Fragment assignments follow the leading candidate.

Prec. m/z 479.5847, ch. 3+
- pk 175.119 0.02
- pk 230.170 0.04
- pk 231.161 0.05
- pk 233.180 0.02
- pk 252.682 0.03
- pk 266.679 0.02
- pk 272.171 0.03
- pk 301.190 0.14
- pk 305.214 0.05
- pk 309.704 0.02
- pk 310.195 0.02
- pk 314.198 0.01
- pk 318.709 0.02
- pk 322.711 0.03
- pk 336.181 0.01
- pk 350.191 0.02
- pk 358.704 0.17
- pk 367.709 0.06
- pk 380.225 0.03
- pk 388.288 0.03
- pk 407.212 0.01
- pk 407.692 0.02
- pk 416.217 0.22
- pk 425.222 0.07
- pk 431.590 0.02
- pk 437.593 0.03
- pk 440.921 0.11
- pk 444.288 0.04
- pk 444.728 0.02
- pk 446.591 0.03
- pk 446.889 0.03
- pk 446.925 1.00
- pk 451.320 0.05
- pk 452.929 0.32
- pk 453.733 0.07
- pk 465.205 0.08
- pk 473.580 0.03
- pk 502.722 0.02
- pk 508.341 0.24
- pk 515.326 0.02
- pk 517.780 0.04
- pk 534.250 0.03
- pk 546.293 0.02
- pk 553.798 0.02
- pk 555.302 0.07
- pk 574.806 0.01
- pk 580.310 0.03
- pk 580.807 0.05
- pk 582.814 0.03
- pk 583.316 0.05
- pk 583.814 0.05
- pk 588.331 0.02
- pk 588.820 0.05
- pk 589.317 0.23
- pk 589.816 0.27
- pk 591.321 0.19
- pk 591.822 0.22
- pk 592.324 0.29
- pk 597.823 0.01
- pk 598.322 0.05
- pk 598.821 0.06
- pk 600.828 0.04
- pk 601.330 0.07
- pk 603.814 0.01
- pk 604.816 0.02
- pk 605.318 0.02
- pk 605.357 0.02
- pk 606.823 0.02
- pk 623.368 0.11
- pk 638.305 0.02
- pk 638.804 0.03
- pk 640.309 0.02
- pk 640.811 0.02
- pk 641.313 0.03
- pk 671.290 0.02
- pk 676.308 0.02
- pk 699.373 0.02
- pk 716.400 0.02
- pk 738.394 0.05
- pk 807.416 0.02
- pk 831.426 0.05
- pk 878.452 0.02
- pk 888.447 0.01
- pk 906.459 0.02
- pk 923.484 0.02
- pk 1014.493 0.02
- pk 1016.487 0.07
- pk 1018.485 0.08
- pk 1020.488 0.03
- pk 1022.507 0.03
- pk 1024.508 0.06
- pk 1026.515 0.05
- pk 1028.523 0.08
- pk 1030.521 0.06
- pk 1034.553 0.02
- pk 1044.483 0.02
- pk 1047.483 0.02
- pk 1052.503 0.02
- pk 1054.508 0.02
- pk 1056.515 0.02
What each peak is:
446.93 → parent-H3PO4³⁺
508.34 → y2
416.22 → b5-H3PO4²⁺
358.70 → b4-H3PO4²⁺
301.19 → b3-H3PO4²⁺
623.37 → y3
465.21 → b5²⁺
451.32 → y1
305.21 → cleaved tag
831.43 → b5-H3PO4
231.16 → b1²⁺
738.39 → y4
473.58 → parent-H2O³⁺
266.68 → b2²⁺
878.45 → y6-H3PO4
716.40 → b4-H3PO4
605.36 → y3-H2O
444.73 → b6-H3PO4²⁺
807.42 → y5-H3PO4
515.33 → b2-NH3
407.69 → b4²⁺
888.45 → b6-H3PO4
Suggested sequence: [TMTpro]-RAS[Phospho]DDGK[TMTpro]
Confidence: near certain, 99%
Mods: a TMTpro tag on the N-terminus, phosphorylation on S3 and a TMTpro tag on K7 | Chemical formula: C44[13C]14H100N13[15N]4O22P | Calculated mass: 1435.7318 Da | Intensity explained: 38% | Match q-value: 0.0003 | Protein's organism: Homo sapiens | Residues the ladder does not order: none

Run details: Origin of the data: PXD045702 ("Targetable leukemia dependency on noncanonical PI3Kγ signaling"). Organism: Homo sapiens. Recorded for this sample: extract: phosphopeptide enrichment (Fe-NTA). Proteins were proteolysed with trypsin. Instrument = Orbitrap Fusion Lumos; fragmentation = HCD.